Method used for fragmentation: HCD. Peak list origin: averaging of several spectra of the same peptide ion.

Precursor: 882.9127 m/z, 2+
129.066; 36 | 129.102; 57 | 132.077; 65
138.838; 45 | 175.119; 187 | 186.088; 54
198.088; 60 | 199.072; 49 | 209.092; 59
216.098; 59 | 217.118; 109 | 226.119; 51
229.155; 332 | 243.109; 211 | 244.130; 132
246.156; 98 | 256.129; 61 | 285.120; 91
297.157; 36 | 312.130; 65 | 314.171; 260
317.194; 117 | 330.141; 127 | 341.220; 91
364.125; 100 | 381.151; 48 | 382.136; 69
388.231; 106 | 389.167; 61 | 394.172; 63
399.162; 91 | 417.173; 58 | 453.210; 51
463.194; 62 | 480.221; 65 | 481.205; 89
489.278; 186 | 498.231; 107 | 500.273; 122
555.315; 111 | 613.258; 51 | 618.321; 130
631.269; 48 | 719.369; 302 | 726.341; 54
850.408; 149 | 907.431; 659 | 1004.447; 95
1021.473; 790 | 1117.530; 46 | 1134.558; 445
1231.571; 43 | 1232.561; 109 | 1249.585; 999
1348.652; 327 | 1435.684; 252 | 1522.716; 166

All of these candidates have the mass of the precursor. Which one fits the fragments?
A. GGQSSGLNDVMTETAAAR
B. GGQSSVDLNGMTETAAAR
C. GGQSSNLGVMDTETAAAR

B. How many b and y ions does each candidate match? 14 for A, 19 for B and 13 for C.

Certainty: very strong
What each peak is: y(1) = 175.119, y(2) = 246.156, y(3) = 317.194, y(4) = 388.231, y(5) = 489.278, y(6) = 618.321, y(7) = 719.369, y(8) = 850.408, y(9) = 907.431, y(10) = 1021.473, y(11) = 1134.558, y(12) = 1249.585, y(13) = 1348.652, y(14) = 1435.684, y(15) = 1522.716, b(3) = 243.109, b(4) = 330.141, b(5) = 417.173, b(7) = 631.269, y(10)-NH3 = 1004.447, y(11)-NH3 = 1117.530, y(12)-H2O = 1231.571, y(12)-NH3 = 1232.561, b(4)-H2O = 312.130, b(5)-H2O = 399.162, b(6)-H2O = 498.231, b(7)-H2O = 613.258, b(8)-H2O = 726.341, GQ internal = 186.088, QS-H2O internal = 198.088, QS internal = 216.098, TAA-H2O internal = 226.119, TAA internal = 244.130, SSVD internal = 389.167